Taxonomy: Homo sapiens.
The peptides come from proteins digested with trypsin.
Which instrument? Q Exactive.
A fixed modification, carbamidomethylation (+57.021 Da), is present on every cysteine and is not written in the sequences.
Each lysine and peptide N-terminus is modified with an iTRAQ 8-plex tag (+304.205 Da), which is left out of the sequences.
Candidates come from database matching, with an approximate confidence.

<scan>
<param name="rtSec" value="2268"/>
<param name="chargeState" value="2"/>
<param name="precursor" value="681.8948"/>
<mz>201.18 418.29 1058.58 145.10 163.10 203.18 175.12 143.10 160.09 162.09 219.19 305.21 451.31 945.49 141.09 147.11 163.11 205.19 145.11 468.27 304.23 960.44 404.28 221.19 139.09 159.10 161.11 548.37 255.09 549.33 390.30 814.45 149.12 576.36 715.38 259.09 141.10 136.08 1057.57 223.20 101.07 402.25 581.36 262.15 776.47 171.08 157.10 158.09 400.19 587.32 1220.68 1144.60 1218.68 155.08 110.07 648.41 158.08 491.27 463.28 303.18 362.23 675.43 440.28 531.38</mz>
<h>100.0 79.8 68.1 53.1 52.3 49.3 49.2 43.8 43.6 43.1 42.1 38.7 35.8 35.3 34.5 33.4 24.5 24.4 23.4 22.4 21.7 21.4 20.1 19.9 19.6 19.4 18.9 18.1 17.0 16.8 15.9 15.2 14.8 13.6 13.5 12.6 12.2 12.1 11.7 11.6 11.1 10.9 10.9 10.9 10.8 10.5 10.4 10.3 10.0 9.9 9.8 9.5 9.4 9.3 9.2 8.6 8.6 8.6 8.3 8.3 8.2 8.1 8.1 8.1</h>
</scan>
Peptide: LMVQAVNQR, probability 99%
Formula: C51[13C]7H103N18[15N]O16S
Theoretical neutral mass: 1361.7756 Da
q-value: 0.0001
Protein: Palladin (PALLD, Q8WX93)
Position in protein: 1090-1098
Peaks accounted for: 101.07 = imm Q, 158.09 = y1-NH3, 175.12 = y1, 303.18 = y2, 390.30 = a1, 400.19 = y3-NH3, 418.29 = b1, 549.33 = b2, 587.32 = y5, 648.41 = b3, 715.38 = y6, 776.47 = b4, 814.45 = y7, 945.49 = y8